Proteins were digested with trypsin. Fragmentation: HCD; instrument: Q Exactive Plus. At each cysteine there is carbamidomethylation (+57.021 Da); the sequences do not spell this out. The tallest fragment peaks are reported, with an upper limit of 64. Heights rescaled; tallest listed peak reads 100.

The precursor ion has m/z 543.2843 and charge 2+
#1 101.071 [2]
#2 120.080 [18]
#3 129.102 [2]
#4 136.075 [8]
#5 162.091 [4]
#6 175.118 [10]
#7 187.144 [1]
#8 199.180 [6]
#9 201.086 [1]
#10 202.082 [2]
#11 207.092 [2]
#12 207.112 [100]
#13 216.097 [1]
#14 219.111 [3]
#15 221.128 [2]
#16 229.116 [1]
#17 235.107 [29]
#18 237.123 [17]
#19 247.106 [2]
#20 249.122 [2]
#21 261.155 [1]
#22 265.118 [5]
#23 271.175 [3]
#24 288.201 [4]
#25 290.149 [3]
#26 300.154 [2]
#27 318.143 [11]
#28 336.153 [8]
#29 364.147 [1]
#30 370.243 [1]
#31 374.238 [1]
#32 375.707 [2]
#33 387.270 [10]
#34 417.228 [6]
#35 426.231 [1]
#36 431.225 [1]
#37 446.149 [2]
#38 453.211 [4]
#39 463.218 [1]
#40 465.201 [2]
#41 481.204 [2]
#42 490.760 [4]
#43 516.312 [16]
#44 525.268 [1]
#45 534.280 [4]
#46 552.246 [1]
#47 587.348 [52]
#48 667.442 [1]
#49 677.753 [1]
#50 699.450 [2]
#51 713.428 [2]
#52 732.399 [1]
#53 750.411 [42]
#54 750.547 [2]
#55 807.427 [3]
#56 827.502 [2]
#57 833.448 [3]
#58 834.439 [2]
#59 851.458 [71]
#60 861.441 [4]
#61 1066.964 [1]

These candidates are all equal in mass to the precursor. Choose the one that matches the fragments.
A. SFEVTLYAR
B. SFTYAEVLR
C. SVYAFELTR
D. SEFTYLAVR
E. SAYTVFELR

Answer: B, SFTYAEVLR. Looking at matched b and y ions, we get 6 for A, 11 for B, 1 for C, 3 for D and 2 for E.

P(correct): 99%
Interpreted peaks:
- F immonium, 120.080
- Y immonium, 136.075
- y1, 175.118
- internal AE, 201.086
- a2, 207.112
- internal FT-CO, 221.128
- internal EV, 229.116
- b2, 235.107
- internal TY-CO, 237.123
- internal TY-H2O, 247.106
- internal FT, 249.122
- internal TY, 265.118
- y2-NH3, 271.175
- y2, 288.201
- internal AEV, 300.154
- b3-H2O, 318.143
- b3, 336.153
- internal YAE, 364.147
- y3-NH3, 370.243
- y6++, 375.707
- y3, 387.270
- y7-H2O++, 417.228
- y7++, 426.231
- internal YAEV, 463.218
- b4-H2O, 481.204
- y8-H2O++, 490.760
- y4, 516.312
- parent-H2O++, 534.280
- b5-H2O, 552.246
- y5, 587.348
- y6-H2O, 732.399
- y6, 750.411
- y7-H2O, 833.448
- y7-NH3, 834.439
- y7, 851.458